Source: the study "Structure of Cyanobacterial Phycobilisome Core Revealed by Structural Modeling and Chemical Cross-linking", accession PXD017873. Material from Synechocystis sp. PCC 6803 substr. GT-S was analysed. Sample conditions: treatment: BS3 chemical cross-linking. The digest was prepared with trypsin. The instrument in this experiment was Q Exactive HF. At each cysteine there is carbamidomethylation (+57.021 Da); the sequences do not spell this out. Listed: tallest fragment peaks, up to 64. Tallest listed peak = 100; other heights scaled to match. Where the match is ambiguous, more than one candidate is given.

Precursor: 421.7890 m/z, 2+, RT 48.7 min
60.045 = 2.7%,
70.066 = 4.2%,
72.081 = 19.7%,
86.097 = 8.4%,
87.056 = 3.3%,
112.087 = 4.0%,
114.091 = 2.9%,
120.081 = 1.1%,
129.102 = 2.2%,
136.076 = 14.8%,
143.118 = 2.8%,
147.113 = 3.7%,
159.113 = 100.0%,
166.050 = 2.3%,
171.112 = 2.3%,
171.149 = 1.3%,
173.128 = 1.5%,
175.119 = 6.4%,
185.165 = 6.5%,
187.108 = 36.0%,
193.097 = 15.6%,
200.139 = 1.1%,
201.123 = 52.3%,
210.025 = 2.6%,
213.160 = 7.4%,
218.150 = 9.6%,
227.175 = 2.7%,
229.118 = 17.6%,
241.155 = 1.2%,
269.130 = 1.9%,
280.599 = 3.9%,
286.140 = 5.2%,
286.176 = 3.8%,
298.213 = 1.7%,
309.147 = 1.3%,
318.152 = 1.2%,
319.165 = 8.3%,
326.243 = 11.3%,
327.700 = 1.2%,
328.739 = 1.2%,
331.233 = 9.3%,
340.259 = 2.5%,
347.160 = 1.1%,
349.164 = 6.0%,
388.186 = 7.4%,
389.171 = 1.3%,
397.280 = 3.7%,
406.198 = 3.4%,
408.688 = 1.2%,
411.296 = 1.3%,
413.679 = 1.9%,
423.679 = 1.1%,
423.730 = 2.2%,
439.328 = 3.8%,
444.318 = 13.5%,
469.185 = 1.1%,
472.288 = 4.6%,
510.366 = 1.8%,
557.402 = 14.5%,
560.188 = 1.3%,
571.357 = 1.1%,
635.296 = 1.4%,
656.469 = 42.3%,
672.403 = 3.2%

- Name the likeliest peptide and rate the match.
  {"SVVILLAK": 0.99}

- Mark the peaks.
  159.113 [a2] | 201.123 [y2-NH3] | 656.469 [y6] | 187.108 [b2] | 72.081 [imm V] | 557.402 [y5] | 444.318 [y4] | 326.243 [internal VIL] | 218.150 [y2] | 331.233 [y3] | 86.097 [imm L/I] | 213.160 [internal VI] | 185.165 [internal VI-CO] | 439.328 [internal VILL] | 286.176 [b3] | 147.113 [y1] | 227.175 [internal IL] | 60.045 [a1] | 340.259 [internal ILL] | 129.102 [y1-H2O] | 298.213 [internal LLA] | 411.296 [internal ILLA] | 328.739 [y6²⁺] | 200.139 [y2-H2O]

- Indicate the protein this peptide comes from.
  Glycogen operon protein GlgX (glgX, P73608), residues 700 to 707.

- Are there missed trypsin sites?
  No missed sites.